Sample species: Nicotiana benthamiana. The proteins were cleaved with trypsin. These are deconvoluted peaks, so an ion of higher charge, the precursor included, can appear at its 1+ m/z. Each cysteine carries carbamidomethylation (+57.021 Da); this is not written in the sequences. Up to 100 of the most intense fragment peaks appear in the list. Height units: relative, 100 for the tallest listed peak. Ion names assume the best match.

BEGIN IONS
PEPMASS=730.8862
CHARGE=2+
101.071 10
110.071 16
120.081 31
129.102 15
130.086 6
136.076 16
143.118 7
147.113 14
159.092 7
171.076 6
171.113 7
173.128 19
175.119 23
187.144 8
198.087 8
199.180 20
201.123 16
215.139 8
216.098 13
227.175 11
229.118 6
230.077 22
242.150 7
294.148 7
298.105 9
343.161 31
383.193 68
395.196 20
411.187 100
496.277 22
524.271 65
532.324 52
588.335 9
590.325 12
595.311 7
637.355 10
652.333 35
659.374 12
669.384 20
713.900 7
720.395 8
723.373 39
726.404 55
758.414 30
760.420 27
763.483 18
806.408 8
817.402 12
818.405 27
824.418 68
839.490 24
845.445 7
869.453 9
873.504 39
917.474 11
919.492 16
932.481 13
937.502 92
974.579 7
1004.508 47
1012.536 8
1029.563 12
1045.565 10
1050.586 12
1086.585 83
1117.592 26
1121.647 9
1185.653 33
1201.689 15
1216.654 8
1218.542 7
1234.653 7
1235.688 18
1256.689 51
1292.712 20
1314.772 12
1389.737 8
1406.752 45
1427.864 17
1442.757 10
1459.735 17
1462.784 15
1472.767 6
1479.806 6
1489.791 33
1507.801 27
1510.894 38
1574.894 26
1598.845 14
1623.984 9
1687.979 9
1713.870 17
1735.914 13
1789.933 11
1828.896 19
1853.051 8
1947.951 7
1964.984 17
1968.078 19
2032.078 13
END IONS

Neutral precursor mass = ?
1459.758 Da, from (m/z − 1.00728) × 2.

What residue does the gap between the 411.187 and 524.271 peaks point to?
They sit 113.084 apart, and that matches leucine or isoleucine (L/I) (residue mass 113.084).

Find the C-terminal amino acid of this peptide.
Lysine (K)

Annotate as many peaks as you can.
147.113 is y1 | 294.148 is y2 | 395.196 is y3 | 595.311 is y5 | 652.333 is y6 | 723.373 is y7 | 824.418 is y8 | 937.502 is y9 | 1050.586 is y10 | 298.105 is b3 | 411.187 is b4 | 524.271 is b5 | 637.355 is b6 | 129.102 is y1-H2O | 130.086 is y1-NH3 | 588.335 is y6-CH4SO | 659.374 is y7-CH4SO | 760.420 is y8-CH4SO | 806.408 is y8-H2O | 873.504 is y9-CH4SO | 919.492 is y9-H2O | 720.395 is b7-H2O | 383.193 is a4 | 496.277 is a5 | 101.071 is imm. Q

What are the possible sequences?
#1 (-17.03)-QADLILTAGTVTM(+15.99)K	99%

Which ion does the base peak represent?
The signal at m/z 411.187 is annotated b4: the first 4 residues (QADL), charge 1+.

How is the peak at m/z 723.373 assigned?
m/z 723.373 is y7: the last 7 residues (AGTVTMK), charge 1+.

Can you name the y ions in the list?
y1, y2, y3, y5, y6, y7, y8, y9 and y10.